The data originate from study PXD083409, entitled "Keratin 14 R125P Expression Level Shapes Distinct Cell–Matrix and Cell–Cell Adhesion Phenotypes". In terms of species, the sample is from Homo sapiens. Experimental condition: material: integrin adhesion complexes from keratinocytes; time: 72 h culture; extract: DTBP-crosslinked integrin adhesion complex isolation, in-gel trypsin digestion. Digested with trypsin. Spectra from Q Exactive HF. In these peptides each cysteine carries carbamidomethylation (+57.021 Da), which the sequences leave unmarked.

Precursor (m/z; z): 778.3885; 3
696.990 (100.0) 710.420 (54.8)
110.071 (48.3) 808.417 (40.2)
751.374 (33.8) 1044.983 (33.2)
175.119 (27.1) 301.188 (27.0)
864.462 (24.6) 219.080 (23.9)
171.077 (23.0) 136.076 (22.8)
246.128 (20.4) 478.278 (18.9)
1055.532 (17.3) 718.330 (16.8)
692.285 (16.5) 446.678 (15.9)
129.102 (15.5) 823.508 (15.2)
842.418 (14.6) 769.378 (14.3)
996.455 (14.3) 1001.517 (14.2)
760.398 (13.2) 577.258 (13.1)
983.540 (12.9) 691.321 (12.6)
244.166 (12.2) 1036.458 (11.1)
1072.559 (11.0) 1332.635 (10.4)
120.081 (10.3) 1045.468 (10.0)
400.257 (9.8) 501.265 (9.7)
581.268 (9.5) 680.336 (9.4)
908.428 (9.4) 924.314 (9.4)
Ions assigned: 175.119 y1 +R, 478.278 y4 +FGV, 680.336 y6 +SD, 751.374 y7 +A, 864.462 y8 +L, 1001.517 y9 +H, 501.265 y9 2+, 1072.559 y10 +A, 808.417 y15 2+, 581.268 b6, 718.330 b7 +H, 1332.635 b13, 1055.532 y10-NH3, 110.071 immonium H, 120.081 immonium F, 136.076 immonium Y
Sequence: EGSAVHHPPSYVAHLASDFGVR
ID confidence: highly likely
Modifications: none; Molecular formula: C104H153N31O31; Mass error: +3.8 ppm; Share of listed intensity explained: 39%; Bond coverage: 9 of 21; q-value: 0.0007; Protein match: Plasminogen activator inhibitor 1 (SERPINE1, P05121); Location: 20-41; Organism: Homo sapiens; Measured neutral mass: 2332.144 Da; Termini: one end was not made by the enzyme; Order not shown by the fragments: E1-H6, P8-V12, S17-D18, F19-V21